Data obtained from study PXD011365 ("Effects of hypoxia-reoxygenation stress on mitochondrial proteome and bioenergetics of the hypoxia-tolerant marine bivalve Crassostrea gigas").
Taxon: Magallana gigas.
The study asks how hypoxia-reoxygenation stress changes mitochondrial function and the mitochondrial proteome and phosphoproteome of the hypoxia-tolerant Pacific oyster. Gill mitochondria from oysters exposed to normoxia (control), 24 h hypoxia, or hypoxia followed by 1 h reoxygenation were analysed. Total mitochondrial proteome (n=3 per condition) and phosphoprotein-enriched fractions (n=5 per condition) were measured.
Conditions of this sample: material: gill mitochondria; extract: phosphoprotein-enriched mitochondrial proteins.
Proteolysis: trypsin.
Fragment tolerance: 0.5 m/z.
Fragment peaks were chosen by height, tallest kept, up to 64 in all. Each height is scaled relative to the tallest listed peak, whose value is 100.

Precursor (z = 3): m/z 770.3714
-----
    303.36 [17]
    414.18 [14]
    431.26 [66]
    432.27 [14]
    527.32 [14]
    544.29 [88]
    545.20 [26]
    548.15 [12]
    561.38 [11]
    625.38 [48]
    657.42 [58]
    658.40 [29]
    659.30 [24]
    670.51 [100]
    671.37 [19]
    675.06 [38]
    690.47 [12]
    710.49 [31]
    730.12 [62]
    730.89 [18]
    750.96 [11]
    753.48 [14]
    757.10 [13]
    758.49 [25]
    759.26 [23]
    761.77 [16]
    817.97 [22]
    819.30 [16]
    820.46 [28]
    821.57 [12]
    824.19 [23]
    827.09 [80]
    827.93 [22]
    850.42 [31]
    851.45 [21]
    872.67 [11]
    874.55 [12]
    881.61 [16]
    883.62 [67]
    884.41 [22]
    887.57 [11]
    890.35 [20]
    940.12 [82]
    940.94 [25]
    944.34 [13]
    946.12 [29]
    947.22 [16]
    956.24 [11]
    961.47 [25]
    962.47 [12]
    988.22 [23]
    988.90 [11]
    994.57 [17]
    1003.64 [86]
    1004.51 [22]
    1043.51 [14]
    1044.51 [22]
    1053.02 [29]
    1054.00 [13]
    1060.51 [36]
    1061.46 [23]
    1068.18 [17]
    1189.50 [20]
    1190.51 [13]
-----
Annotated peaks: y4 at 544.29, y17^2+ at 1003.64, b17^2+ at 940.12, b15^2+ at 827.09, b16^2+ at 883.62, y3 at 431.26, y5 at 657.42, y10^2+ at 625.38, y11^2+ at 675.06, b10 at 1060.51, y12^2+ at 710.49, y5 isotope at 658.40, y18^2+ at 1053.02, y16^2+ at 946.12, y6 at 820.46, y4 isotope at 545.20, b9 at 961.47, b10 isotope at 1061.46, y14^2+ at 824.19, b15-H2O^2+ at 817.97, b8 at 890.35, b11 at 1189.50, b19^2+ at 1068.18, y15^2+ at 881.61, y3-NH3 at 414.18, y4-NH3 at 527.32, y3 isotope at 432.27, b11 isotope at 1190.51, y6 isotope at 821.57, b16-H2O^2+ at 874.55, b9 isotope at 962.47
ID: GFVDEDLNAVEGDQYLLQQR [firm, 99%]
Mods: none
Precursor error: -2.1 ppm
Share of listed intensity explained: 61%
Cleavages seen: 14 of 19
Species: Magallana gigas